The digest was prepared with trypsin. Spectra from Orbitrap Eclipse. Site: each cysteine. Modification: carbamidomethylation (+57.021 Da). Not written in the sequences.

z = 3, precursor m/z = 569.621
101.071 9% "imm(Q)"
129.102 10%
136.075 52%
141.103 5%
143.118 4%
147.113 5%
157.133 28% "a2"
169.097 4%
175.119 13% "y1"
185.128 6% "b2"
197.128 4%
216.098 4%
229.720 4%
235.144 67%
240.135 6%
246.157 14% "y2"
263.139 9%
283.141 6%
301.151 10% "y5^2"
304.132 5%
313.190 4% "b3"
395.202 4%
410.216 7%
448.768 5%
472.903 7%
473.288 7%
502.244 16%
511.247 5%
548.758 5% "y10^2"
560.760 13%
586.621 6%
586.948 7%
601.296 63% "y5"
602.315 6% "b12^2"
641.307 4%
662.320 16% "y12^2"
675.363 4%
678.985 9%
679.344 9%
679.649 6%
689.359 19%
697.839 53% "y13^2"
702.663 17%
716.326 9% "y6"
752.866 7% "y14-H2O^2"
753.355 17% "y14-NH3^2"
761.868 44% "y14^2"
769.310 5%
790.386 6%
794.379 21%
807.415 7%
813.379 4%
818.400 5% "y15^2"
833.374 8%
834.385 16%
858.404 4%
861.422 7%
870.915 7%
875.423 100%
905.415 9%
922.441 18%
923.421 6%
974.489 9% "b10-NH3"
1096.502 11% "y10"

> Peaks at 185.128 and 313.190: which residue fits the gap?
The match is glutamine (Q): gap 128.062, residue mass 128.059.

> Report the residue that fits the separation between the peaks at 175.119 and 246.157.
The gap equals 71.038 and corresponds to alanine (A), which has a residue mass of 71.037.

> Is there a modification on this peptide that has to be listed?
Modifications to report: none.

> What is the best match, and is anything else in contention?
ALQAARPPADDPEEAR, 99%

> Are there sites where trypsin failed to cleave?
No missed cleavages.

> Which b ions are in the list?
b2, b3 and b12.

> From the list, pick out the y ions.
y1, y2, y5, y6, y10, y12, y13, y14 and y15.